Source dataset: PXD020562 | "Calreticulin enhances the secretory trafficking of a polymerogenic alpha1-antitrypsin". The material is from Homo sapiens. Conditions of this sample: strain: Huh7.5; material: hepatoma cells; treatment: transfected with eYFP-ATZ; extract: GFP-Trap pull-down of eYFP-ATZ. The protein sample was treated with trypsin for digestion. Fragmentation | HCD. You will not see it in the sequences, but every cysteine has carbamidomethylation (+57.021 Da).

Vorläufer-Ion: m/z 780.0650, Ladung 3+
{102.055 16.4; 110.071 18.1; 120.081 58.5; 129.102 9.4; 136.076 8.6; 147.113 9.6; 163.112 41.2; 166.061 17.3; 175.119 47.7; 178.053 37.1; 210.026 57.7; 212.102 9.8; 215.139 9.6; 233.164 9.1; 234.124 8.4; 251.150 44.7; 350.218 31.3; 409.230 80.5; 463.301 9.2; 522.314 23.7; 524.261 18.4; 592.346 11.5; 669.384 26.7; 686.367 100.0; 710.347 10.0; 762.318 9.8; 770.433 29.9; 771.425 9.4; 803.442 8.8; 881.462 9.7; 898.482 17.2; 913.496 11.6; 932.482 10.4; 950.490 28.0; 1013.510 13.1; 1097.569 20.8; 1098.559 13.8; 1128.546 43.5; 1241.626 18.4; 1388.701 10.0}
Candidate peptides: {"IHVIEQTEFIDDQTFLPHR": "very strong, 99%"}
Formula: C106H160N28O32
Calculated monoisotopic mass: 2337.1753 Da
Mass error: -0.9 ppm
Bond coverage: 14 of 18
Protein match: Rho GTPase-activating protein 5 (ARHGAP5, Q13017)
Species: Homo sapiens
Matched peaks: imm(E) = 102.06, imm(H) = 110.07, imm(F) = 120.08, y1 = 175.12, b2 = 251.15, b3 = 350.22, y3 = 409.23, b4 = 463.30, y4 = 522.31, b5 = 592.35, y5 = 669.38, y6 = 770.43, b7-18 = 803.44, y7-17 = 881.46, y7 = 898.48, b8-18 = 932.48, b8 = 950.49, y8 = 1013.51, b9 = 1097.57, y9 = 1128.55, y10 = 1241.63, y11 = 1388.70